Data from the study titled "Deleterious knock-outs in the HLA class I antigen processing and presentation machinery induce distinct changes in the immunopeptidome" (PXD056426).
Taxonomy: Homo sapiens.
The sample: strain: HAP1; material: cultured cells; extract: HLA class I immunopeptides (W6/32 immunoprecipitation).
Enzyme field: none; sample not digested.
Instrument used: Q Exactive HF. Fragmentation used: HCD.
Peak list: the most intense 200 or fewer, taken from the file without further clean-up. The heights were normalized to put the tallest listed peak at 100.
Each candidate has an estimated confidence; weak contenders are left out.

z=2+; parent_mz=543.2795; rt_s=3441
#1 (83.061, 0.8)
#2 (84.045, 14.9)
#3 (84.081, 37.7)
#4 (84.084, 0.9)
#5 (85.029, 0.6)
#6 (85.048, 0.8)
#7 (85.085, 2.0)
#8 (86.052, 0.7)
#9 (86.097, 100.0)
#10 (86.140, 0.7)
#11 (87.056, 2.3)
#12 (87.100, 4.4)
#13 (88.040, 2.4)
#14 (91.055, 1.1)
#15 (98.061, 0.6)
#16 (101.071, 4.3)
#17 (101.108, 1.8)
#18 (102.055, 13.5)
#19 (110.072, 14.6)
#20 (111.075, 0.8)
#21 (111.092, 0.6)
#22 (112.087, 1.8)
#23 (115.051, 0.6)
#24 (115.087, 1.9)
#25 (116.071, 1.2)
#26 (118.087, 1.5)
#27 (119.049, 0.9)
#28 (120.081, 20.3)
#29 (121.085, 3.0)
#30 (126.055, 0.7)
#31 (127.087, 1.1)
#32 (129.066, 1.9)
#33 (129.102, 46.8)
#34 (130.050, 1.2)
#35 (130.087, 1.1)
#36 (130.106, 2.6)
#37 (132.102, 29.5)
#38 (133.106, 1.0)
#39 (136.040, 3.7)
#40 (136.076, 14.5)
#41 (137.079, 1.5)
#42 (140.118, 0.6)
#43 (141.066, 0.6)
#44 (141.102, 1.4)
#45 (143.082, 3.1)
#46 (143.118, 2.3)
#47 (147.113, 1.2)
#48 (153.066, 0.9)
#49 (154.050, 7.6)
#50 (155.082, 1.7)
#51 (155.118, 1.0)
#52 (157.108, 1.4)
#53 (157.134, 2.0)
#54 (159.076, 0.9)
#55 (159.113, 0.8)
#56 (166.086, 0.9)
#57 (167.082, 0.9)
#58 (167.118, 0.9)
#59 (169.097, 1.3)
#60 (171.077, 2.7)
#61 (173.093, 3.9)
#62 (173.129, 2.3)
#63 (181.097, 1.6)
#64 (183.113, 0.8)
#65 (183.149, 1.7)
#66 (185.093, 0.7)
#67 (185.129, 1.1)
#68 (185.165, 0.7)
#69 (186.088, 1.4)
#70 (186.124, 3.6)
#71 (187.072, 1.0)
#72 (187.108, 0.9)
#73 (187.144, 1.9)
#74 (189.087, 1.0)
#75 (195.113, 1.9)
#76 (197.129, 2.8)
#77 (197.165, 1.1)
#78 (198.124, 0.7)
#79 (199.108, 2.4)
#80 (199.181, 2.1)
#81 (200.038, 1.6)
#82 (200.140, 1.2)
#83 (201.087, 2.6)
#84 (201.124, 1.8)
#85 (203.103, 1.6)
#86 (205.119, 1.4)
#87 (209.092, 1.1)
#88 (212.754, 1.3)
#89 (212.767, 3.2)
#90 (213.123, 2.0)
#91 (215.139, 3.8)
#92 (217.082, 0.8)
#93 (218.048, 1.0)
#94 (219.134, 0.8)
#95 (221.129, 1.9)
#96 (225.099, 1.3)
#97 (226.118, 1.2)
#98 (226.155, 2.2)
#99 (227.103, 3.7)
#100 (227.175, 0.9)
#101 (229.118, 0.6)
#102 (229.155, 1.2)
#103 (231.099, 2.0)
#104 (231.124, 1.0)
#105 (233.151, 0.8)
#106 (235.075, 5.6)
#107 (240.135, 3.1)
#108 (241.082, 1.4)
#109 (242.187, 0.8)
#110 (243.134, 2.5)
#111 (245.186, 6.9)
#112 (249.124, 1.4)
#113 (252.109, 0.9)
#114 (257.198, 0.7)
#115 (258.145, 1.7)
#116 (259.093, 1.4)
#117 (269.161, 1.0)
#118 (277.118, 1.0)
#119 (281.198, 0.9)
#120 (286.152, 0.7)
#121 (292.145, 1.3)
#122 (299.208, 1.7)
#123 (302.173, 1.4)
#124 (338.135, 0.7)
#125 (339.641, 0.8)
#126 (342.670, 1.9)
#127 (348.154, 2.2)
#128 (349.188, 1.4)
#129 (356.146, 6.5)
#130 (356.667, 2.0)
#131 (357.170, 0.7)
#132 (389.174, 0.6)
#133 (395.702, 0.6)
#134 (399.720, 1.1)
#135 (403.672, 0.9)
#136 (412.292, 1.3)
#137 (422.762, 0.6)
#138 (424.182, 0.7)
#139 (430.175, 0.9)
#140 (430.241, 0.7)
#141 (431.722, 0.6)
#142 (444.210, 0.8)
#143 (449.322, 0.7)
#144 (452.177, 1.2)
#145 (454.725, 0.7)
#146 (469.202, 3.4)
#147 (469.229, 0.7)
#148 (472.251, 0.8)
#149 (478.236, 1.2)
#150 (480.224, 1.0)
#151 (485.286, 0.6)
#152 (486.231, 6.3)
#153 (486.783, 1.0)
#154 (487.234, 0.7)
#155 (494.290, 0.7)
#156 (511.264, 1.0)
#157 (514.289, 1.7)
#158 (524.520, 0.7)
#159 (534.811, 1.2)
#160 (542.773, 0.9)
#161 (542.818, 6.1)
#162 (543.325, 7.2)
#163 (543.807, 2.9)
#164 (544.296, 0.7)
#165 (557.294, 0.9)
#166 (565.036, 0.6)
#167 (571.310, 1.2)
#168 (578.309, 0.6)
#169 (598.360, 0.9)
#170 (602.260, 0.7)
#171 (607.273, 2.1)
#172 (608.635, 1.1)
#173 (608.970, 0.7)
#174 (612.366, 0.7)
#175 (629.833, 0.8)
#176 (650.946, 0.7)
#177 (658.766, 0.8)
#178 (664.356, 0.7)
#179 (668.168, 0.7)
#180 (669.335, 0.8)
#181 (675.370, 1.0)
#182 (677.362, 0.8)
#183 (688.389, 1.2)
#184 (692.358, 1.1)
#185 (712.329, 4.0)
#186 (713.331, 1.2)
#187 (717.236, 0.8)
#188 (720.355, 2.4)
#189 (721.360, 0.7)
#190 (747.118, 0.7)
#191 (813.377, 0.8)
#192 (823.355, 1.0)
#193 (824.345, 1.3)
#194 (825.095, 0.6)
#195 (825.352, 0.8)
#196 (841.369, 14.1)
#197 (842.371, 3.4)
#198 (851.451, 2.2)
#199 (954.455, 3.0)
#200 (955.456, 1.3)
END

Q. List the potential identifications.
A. KENNPEEIL (98%)

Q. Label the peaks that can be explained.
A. imm. E-H2O 84.045 | imm. K-NH3 84.081 | imm. L/I 86.097 | imm. N 87.056 | imm. L/I 13C 87.100 | a1 101.108 | imm. E 102.055 | y1 132.102 | y1 13C 133.106 | y2-H2O 227.175 | b2-H2O 240.135 | y2 245.186 | b2 258.145 | b5^2+ 292.145 | internal-PEE-H2O 338.135 | b6-NH3^2+ 348.154 | internal-PEE 356.146 | b6^2+ 356.667 | b6^2+ 13C 357.170 | b4-NH3 469.202 | internal-PEEI 469.229 | b4 486.231 | b4 13C 487.234 | b6 712.329 | b6 13C 713.331 | a7 813.377 | b7-H2O 823.355 | b7-NH3 824.345 | b7-NH3 13C 825.352 | b7 841.369 | b7 13C 842.371 | b8 954.455 | b8 13C 955.456